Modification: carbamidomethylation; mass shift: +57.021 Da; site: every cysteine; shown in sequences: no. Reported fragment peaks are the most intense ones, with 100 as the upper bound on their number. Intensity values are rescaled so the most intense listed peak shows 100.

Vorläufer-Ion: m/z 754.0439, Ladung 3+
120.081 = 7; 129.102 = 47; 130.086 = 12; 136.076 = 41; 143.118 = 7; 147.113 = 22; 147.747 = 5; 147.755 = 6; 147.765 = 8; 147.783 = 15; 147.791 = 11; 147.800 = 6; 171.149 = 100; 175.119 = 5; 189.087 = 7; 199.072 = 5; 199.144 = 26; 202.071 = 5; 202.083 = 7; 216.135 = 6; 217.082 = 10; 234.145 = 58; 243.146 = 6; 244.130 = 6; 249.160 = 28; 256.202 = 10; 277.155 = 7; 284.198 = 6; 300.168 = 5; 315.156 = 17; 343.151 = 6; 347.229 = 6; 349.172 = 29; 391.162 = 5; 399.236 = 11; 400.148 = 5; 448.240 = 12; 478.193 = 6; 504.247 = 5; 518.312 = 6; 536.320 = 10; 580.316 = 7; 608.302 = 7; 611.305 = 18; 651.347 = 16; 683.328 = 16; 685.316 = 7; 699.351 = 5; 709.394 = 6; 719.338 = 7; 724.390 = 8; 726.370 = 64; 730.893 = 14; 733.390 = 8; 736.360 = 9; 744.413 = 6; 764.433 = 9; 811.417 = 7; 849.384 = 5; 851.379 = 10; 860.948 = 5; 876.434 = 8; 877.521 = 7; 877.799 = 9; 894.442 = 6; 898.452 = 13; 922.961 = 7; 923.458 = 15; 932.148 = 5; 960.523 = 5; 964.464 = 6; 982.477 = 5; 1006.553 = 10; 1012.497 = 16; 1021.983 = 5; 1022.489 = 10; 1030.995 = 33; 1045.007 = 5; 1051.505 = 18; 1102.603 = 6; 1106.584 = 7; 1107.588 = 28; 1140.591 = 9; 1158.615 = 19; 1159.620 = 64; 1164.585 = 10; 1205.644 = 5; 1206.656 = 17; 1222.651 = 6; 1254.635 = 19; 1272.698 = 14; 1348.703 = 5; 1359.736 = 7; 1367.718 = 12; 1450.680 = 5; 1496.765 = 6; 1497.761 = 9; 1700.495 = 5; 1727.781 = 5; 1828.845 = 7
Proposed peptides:
  VVSESNFEINKNSSLYVDSK via the M+1 peak (good, 90%)
Molecular formula: C98H155N25O36
Matched intensity: 44%
Bonds covered: 15 of 19
Assigned peaks:
  120.081 imm(F)
  129.102 y1-H2O
  130.086 y1-NH3
  136.076 imm(Y)
  147.113 y1
  171.149 a2
  199.144 b2
  216.135 y2-H2O
  234.145 y2
  349.172 y3
  391.162 int(NFE)
  448.240 y4
  478.193 int(ESNF)
  504.247 int(NFEI)
  611.305 y5
  724.390 y6
  811.417 y7
  898.452 y8
  922.961 y16²⁺
  923.458 y16²⁺ isotope
  1012.497 y9
  1021.983 y18-H2O²⁺
  1022.489 y18-NH3²⁺
  1030.995 y18²⁺
  1140.591 y10
  1254.635 y11
  1367.718 y12
  1496.765 y13
  1497.761 y13 isotope

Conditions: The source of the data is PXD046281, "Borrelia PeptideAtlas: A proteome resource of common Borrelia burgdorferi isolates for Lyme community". Sample: Borreliella burgdorferi. Sample conditions: run type: fraction series; strain: B31-5A4; extract: total proteome, high pH reversed-phase fractionation; fraction: fraction 3.